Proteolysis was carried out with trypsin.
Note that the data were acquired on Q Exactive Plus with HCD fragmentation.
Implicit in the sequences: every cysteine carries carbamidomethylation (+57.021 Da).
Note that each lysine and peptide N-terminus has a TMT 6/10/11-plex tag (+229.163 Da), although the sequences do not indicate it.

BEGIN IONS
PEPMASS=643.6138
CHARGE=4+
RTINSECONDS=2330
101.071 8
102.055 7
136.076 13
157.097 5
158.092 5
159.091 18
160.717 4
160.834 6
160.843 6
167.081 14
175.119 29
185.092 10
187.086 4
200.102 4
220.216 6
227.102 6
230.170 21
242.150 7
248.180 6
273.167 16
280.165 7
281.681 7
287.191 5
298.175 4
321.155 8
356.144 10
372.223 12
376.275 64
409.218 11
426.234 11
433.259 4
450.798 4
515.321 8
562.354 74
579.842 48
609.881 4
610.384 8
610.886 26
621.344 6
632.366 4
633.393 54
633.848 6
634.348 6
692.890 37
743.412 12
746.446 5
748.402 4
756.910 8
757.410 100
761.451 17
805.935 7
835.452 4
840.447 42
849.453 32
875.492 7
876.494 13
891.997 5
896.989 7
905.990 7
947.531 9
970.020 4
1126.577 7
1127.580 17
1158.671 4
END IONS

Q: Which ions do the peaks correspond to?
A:
- y1 +K, 376.28
- y2 +W, 562.35
- y2(2+), 281.68
- y3 +A, 633.39
- y4 +Q, 761.45
- b4(2+), 450.80
- b5(2+) +E, 515.32
- b6 +E, 1158.67
- b6(2+), 579.84
- b8(2+) +PE, 692.89
- b9(2+) +E, 757.41
- b10(2+) +P, 805.94
- b11(2+) +S, 849.45
- b12(2+) +L, 905.99
- b13(2+) +Q, 970.02
- y2-NH3(2+), 273.17
- b9-H2O(2+), 748.40
- b11-H2O(2+), 840.45
- b12-H2O(2+), 896.99
- internal-PS-CO, 157.10
- internal-PS-H2O, 167.08
- internal-PS, 185.09
- internal-QA, 200.10
- internal-EP, 227.10
- internal-LQ, 242.15
- internal-PSL-H2O, 280.17
- internal-PSL, 298.18
- internal-EEP, 356.14
- internal-PSLQ, 426.23
- immonium Q, 101.07
- immonium E, 102.06
- immonium W, 159.09
- tag ion, 230.17

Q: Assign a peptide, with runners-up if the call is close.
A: LAKEEEPEEPSLQAWK, probability 99%